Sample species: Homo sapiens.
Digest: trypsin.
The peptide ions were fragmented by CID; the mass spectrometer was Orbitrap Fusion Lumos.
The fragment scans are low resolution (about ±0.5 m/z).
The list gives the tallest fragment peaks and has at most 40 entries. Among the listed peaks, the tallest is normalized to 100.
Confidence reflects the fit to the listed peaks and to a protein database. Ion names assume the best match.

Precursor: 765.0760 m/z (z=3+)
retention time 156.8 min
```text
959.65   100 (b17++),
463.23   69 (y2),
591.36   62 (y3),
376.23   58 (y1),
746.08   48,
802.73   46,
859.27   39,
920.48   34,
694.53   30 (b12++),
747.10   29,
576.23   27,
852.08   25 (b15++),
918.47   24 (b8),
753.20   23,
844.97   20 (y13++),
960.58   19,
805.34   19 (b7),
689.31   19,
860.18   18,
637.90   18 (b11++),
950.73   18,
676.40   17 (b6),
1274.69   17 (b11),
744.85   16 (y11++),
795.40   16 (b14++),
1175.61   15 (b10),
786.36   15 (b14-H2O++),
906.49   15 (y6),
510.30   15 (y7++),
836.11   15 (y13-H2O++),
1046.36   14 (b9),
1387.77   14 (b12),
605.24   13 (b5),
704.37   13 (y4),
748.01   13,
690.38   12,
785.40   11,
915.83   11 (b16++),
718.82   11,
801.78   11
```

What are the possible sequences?
VFQTEAELQEVISDLQSK(tmt)
Estimated probability: 99%

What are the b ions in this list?
b5, b6, b7, b8, b9, b10, b11, b12, b14, b15, b16 and b17.

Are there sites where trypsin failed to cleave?
None.